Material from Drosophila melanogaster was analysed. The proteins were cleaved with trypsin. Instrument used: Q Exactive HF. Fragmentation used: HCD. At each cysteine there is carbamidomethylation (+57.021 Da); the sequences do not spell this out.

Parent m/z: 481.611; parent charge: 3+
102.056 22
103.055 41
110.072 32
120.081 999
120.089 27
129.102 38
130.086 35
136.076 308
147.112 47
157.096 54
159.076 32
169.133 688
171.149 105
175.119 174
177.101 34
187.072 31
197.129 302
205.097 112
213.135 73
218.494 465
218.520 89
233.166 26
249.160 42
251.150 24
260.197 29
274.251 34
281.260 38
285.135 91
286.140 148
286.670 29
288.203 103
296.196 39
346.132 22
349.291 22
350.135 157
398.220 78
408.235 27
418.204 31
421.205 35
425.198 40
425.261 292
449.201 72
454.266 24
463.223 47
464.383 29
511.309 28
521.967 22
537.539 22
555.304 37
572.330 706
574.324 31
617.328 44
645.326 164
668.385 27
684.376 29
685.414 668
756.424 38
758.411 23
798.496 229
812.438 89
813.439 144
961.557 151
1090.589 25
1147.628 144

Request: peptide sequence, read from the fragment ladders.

The precursor is at m/z 481.611, its charge is 3+, and its neutral mass is 1441.811 Da.

y ladder, starting at 19.018 for water plus a proton, read from the C-terminus:
y1 175.119: +156.101 = R
y2 288.203: +113.084 = L/I
y3 425.261: +137.058 = H
y4 572.330: +147.069 = F
y5 685.414: +113.084 = L/I
y6 798.496: +113.082 = L/I
y7 961.557: +163.061 = Y
y8 1090.589: +129.032 = E
y9 1147.628: +57.039 = G
From the end of the y ladder to the whole peptide (MH+): 295.19 = an open gap

b-ion series, N-terminus onward, starting at 1.007 (a proton):
b2 197.129: +196.122 = a gap that could be P + V
b3 296.196: +99.067 = V
b 645.326: +349.130 = a gap that could be W + Y
b 758.411: +113.085 = L/I

Together the steps give [196.122]VGEYLLFHLR, with each open stretch written as its mass. L is written for L/I.

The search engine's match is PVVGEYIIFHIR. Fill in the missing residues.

The gap of 196.122 is PV, calculated 196.121.
Its calculated mass is 1441.808 Da, and the precursor gives 1441.811.

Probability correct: 99%
Ions assigned: 102.056 is Imm-E, 110.072 is Imm-H, 120.081 is Imm-F, 129.102 is internal-VG-CO, 136.076 is Imm-Y, 157.096 is internal-VG, 159.076 is internal-GE-CO, 169.133 is a2, 175.119 is y1, 187.072 is internal-GE, 197.129 is b2, 213.135 is y3++, 251.150 is internal-HI, 285.135 is internal-FH, 286.140 is internal-VGE, 286.670 is y4++, 288.203 is y2, 296.196 is b3, 350.135 is internal-GEY, 398.220 is internal-IFH, 408.235 is y3-NH3, 425.261 is y3, 449.201 is internal-VGEY, 555.304 is y4-NH3, 572.330 is y4, 574.324 is y9++, 617.328 is a6, 645.326 is b6, 668.385 is y5-NH3, 685.414 is y5, 758.411 is b7, 798.496 is y6, 961.557 is y7, 1090.589 is y8, 1147.628 is y9